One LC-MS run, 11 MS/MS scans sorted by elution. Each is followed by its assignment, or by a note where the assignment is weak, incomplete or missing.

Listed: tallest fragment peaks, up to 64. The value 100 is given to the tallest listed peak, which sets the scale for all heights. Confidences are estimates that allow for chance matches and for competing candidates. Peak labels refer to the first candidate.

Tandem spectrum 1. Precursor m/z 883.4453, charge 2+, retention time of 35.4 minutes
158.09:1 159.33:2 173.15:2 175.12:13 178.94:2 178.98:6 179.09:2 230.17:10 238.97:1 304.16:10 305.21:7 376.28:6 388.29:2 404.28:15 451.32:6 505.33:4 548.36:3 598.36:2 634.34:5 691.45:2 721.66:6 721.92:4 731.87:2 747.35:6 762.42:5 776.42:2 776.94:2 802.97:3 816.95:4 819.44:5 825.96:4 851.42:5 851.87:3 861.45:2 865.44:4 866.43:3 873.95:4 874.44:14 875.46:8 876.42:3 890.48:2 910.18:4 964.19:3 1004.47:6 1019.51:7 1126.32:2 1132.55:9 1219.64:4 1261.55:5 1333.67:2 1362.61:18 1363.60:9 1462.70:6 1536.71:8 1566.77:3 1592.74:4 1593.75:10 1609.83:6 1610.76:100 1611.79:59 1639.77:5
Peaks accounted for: 175.12 y1 | 304.16 y2 | 747.35 y6 | 876.42 y7 | 1004.47 y9 | 1261.55 y11 | 1362.61 y12 | 404.28 b1 | 505.33 b2 | 762.42 b4 | 819.44 b5 | 890.48 b6 | 1019.51 b7 | 1219.64 b9 | 1333.67 b10 | 1462.70 b11 | 158.09 y1-NH3 | 376.28 a1 | 874.44 parent-H2O++ | 305.21 whole tag
Proposed peptides:
1. [+304.2071]-VTEQGAELSNEER [highly likely]
Calculated monoisotopic mass: 1764.8815 Da

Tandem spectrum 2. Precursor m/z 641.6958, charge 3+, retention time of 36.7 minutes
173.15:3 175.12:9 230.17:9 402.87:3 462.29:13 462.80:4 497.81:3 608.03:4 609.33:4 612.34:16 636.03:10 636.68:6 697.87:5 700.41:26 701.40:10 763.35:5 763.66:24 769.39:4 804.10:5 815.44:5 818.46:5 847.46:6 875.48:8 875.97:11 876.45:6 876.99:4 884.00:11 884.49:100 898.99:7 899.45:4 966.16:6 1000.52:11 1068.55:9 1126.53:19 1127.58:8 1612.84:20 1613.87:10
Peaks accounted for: 175.12 y1 | 700.41 y6 | 815.44 y7 | 1000.52 y9 | 462.29 b3++ | 497.81 b4++ | 612.34 b6++ | 697.87 b8++ | 636.03 parent-NH3+++
Proposed peptides:
1. [+304.2071]-AK[+304.2071]DANN[+0.9840]GNLQLR [almost certain]
Calculated monoisotopic mass: 1922.0831 Da | Protein's organism: Homo sapiens

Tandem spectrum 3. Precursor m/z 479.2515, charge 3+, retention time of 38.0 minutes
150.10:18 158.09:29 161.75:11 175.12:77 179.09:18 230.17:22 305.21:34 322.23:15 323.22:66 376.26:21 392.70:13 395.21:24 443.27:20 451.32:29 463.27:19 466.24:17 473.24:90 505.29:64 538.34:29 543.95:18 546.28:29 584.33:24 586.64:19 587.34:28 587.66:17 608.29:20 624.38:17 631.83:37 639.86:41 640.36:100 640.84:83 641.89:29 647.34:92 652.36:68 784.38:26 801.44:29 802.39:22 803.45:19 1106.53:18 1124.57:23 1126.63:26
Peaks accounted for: 175.12 y1 | 546.28 y4 | 647.34 y5 | 784.38 y6 | 392.70 y6++ | 466.24 y7++ | 376.26 b1 | 505.29 b2 | 652.36 b3 | 395.21 b4++ | 158.09 y1-NH3 | 624.38 a3 | 473.24 parent-H2O+++ | 305.21 whole tag
Proposed peptides:
1. [+304.2071]-AEFHTELER [almost certain]
Calculated monoisotopic mass: 1434.7428 Da

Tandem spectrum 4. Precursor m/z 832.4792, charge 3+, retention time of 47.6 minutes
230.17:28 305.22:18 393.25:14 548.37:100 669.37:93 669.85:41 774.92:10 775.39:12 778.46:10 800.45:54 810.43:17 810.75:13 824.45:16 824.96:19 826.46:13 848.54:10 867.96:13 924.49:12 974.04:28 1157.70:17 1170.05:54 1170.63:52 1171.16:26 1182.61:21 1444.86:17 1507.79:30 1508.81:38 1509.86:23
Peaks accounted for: 548.37 y2 | 1157.70 y8 | 669.37 b7++ | 774.92 b9++ | 824.45 b10++ | 867.96 b11++ | 924.49 b12++ | 974.04 b13++ | 826.46 parent-NH3+++
Proposed peptides:
1. [+304.2071]-AENK[+304.2071]GNDPNVSLVPK[+304.2071] at M+1 [more likely than not]

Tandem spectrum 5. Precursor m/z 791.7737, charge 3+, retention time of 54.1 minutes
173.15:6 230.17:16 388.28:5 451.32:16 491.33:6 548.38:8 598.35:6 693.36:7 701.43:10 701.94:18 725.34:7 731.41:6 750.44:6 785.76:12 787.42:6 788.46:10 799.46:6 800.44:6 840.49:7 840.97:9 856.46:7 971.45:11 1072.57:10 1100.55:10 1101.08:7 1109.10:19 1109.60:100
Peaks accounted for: 451.32 y1 | 799.46 y4 | 701.43 y7++ | 840.49 y9++ | 693.36 b4 | 971.45 b6 | 787.42 b9++ | 750.44 y8-NH3++ | 785.76 parent-NH3+++
Proposed peptides:
1. [+304.2071]-SVSDYDGK[+304.2071]LSNFK[+304.2071] at M+1 [more likely than not]

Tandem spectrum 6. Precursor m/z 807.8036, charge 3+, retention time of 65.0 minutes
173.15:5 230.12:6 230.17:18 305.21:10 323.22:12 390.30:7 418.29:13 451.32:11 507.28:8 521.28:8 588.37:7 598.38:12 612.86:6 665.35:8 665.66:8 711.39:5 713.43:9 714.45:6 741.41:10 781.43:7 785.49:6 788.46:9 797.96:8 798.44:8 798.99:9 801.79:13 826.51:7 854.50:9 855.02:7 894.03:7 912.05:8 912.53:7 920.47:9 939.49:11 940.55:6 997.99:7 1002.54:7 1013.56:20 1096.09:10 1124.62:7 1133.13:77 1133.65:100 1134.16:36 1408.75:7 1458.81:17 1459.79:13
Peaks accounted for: 451.32 y1 | 598.38 y2 | 713.43 y3 | 826.51 y4 | 894.03 y10++ | 418.29 b1 | 612.86 b6++ | 741.41 b8++ | 797.96 b9++ | 854.50 b10++ | 390.30 a1 | 801.79 parent-NH3+++
Proposed peptides:
1. [+304.2071]-ISESAK[+304.2071]QELIDFK[+304.2071] at M+1 [almost certain]
Calculated monoisotopic mass: 2419.4144 Da

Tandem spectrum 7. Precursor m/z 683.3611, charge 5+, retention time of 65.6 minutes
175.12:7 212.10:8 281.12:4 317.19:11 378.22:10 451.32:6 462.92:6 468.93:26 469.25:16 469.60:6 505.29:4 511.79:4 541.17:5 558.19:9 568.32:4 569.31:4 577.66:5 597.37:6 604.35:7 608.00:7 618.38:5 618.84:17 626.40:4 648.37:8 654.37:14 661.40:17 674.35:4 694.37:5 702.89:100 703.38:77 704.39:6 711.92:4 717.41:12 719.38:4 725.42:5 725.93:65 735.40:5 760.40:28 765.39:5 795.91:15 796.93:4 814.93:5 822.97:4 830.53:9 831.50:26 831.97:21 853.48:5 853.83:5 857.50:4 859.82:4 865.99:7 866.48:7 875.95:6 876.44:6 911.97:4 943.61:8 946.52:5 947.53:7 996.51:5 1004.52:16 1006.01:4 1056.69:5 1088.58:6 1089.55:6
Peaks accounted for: 175.12 y1 | 317.19 y3 | 765.39 y7 | 511.79 y9++ | 568.32 y10++ | 618.84 y11++ | 654.37 y12++ | 702.89 y13++ | 468.93 y13+++ | 760.40 y14++ | 795.91 y15++ | 875.95 y16++ | 604.35 b3 | 830.53 b5 | 943.61 b6 | 1056.69 b7 | 597.37 b8++ | 661.40 b10++ | 725.93 b11++ | 831.50 b13++ | 1004.52 b16++ | 1088.58 b18++ | 694.37 y13-NH3++ | 822.97 b13-NH3++ | 212.10 PN internal | 558.19 PNC[+57.0215]AD internal
Proposed peptides:
1. [+304.2071]-VAELLLLHGAEPNC[+57.0215]ADPATLTRPVHDAAR at M+1 [highly likely]
Calculated monoisotopic mass: 3410.8053 Da

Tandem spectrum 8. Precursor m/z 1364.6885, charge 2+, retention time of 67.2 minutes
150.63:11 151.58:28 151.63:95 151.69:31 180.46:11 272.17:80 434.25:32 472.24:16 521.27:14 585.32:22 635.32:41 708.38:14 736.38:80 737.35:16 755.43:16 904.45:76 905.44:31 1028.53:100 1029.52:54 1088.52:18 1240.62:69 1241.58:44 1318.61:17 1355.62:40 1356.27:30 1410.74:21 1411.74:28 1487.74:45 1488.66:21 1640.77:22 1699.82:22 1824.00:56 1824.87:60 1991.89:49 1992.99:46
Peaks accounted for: 272.17 y2 | 472.24 y4 | 585.32 y5 | 755.43 y7 | 1028.53 y9 | 1240.62 y11 | 1410.74 y13 | 434.25 b1 | 635.32 b3 | 736.38 b4 | 904.45 b6 | 1088.52 b8 | 1487.74 b12 | 1699.82 b14 | 708.38 a4 | 1411.74 y13 isotope
Proposed peptides:
1. [+304.2071]-ESNTPAPSTQGLPDSWGIIAEPR at M+1 [highly likely]
Calculated monoisotopic mass: 2726.3836 Da | Protein's organism: Homo sapiens

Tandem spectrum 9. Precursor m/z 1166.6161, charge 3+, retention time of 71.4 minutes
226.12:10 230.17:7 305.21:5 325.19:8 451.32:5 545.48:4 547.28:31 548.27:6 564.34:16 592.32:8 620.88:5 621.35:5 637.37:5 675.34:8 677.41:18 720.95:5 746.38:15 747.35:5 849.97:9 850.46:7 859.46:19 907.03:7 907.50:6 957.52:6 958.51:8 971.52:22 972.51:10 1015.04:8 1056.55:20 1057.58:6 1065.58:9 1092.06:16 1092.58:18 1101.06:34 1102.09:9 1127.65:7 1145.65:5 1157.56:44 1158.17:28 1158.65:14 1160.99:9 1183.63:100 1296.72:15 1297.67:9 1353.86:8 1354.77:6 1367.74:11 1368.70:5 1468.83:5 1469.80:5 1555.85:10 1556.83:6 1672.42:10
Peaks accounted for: 547.28 y5 | 675.34 y6 | 746.38 y7 | 859.46 y8 | 1183.63 y11 | 592.32 y11++ | 1296.72 y12 | 1367.74 y13 | 1468.83 y14 | 1555.85 y15 | 1127.65 b4 | 564.34 b4++ | 620.88 b5++ | 1353.86 b6 | 677.41 b6++ | 720.95 b7++ | 849.97 b9++ | 971.52 b11++ | 1015.04 b12++ | 1065.58 b13++ | 1056.55 b13-H2O++ | 1092.06 b14-H2O++ | 1092.58 b14-NH3++ | 226.12 PQ internal | 325.19 PQV internal
Proposed peptides:
1. [+304.2071]-K[+304.2071]FQDLLSEENESTALPQVLAQPSTSR at M+1 [almost certain]
Calculated monoisotopic mass: 3495.8706 Da | Protein's organism: Homo sapiens

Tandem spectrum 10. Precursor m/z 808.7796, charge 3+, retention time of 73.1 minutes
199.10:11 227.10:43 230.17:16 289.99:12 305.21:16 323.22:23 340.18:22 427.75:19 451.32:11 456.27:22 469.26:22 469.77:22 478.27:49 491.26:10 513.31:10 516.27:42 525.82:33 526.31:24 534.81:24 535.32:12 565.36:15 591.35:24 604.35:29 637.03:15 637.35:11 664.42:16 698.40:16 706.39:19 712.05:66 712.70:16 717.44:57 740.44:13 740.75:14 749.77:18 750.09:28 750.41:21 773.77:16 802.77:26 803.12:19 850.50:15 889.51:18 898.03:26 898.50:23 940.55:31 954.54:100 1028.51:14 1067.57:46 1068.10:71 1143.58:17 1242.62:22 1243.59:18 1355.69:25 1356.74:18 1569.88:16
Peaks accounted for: 516.27 y5 | 1028.51 y9 | 1242.62 y11 | 1355.69 y12 | 491.26 b2 | 604.35 b3 | 717.44 b4 | 427.75 b5++ | 478.27 b6++ | 534.81 b7++ | 591.35 b8++ | 698.40 b10++ | 954.54 b14++ | 1067.57 b16++ | 469.26 b6-H2O++ | 525.82 b7-H2O++ | 802.77 parent-NH3+++ | 340.18 EIP internal | 305.21 whole tag
Proposed peptides:
1. [+304.2071]-EGIIHTLIVDNREIPEIAS at M+1 [almost certain]
Calculated monoisotopic mass: 2422.3392 Da | Protein's organism: Homo sapiens

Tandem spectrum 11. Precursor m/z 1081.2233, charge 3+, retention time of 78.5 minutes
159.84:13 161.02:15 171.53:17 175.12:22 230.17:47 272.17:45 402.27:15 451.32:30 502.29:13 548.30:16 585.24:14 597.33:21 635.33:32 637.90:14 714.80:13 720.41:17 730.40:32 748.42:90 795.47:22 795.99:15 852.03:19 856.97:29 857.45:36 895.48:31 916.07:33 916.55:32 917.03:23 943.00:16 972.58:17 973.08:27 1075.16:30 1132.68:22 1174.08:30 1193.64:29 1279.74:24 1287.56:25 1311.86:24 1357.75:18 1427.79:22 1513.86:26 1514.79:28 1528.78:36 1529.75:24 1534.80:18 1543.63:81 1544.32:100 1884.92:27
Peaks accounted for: 175.12 y1 | 272.17 y2 | 402.27 y4++ | 1132.68 y7 | 1279.74 y8 | 1513.86 y10 | 856.97 y12++ | 943.00 y14++ | 548.30 b3 | 635.33 b4 | 748.42 b5 | 895.48 b6 | 1193.64 b9 | 1528.78 b12 | 730.40 b5-H2O
Proposed peptides:
1. [+304.2071]-GGESIFGQLYGDQASFFEAEK[+304.2071]VPR at M+1 [almost certain]
Calculated monoisotopic mass: 3239.6748 Da | Protein's organism: Homo sapiens

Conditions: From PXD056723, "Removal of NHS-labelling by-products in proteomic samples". The study's record names Homo sapiens and Bos taurus. Tryptic digests labelled with TMTpro, quenched/treated with Tris, hydroxylamine or methylamine (or methanol, ammonium hydroxide for protein mix, 3 h); channels pooled and phosphopeptides enriched with magnetic Zr IMAC beads; LC-MS/MS on Orbitrap Ascend. Protease for the digest: trypsin. Acquisition: HCD on Orbitrap Ascend.